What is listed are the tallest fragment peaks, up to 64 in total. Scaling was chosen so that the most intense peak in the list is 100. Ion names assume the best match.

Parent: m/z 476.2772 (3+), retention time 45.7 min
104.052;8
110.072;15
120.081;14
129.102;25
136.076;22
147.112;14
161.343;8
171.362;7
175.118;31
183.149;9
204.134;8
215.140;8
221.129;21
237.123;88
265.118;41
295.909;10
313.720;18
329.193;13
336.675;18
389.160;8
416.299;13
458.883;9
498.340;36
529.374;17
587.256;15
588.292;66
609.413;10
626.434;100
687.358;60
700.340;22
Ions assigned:
y5: 626.434
y1-H2O: 129.102
b6: 700.340
a2: 221.129
y5(2+): 313.720
H immonium: 110.072
b5: 587.256
y1: 147.112
F immonium: 120.081
y3: 416.299
y5-NH3: 609.413
Top candidate: TFHSNITPILRK
Confidence in the match: very strong
Molecular formula: C65H107N19O17; Calculated monoisotopic mass: 1425.8092 Da; Precursor error: +0.4 ppm; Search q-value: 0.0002; Protein's organism: Bacillus atrophaeus; Precursor neutral mass: 1425.810 Da

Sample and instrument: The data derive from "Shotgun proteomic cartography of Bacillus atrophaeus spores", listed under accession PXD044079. The sample derives from Bacillus atrophaeus ATCC 9372. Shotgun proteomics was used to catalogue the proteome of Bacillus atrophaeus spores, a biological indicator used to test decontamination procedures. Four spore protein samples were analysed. Sample details: strain: ATCC 9372; material: spores; extract: SDS-PAGE single band, trypsin digest. Peptides were generated by digestion with trypsin. The mass spectrometer was Q Exactive HF.